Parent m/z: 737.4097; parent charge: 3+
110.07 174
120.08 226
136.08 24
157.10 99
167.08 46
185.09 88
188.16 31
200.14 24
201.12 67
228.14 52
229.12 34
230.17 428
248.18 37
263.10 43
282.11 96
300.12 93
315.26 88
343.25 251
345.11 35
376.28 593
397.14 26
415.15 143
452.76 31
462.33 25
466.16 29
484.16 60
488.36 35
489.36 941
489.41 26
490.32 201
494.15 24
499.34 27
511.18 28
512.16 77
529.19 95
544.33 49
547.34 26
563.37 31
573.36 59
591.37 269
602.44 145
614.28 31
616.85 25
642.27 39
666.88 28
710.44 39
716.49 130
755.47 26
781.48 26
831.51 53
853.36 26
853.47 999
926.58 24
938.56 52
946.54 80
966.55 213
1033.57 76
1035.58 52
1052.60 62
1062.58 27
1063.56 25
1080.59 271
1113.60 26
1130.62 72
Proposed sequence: (tmt)-LFTFDLNPSDDNILK(tmt)
Est. probability: 99%
Modified residues: a TMT 6/10/11-plex tag on the N-terminus and a TMT 6/10/11-plex tag on K15
Monoisotopic mass: 2209.2036 Da
Mass error: +1.6 ppm
Matched intensity: 87%
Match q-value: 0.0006
Protein: Plexin-D1 (PLXND1, Q9Y4D7)
Position in protein: 252-266
Measured neutral mass: 2209.207 Da
Stretches of unproven order: F4-D5
Labelled peaks: 376.28: y1; 489.36: y2; 602.44: y3; 716.49: y4; 831.51: y5; 946.54: y6; 1033.57: y7; 1130.62: y8; 343.25: b1; 490.32: b2; 591.37: b3; 853.47: b5; 966.55: b6; 1080.59: b7; 1113.60: y8-NH3; 573.36: b3-H2O; 1062.58: b7-H2O; 1063.56: b7-NH3; 315.26: a1; 462.33: a2; 563.37: a3; 938.56: a6; 1052.60: a7; 157.10: int(PS-CO); 167.08: int(PS-H2O); 185.09: int(PS); 200.14: int(LN-CO); 201.12: int(DL-CO); 228.14: int(LN); 229.12: int(DL); 263.10: int(FD); 282.11: int(PSD-H2O); 300.12: int(PSD); 345.11: int(DDN); 415.15: int(PSDD); 529.19: int(PSDDN); 642.27: int(PSDDNI); 120.08: imm F; 230.17: cleaved tag

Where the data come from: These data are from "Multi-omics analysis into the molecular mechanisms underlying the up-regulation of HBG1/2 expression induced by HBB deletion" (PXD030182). The sample analysed here came from Homo sapiens. For digestion, trypsin was used. Data were collected with HCD fragmentation on LTQ Orbitrap.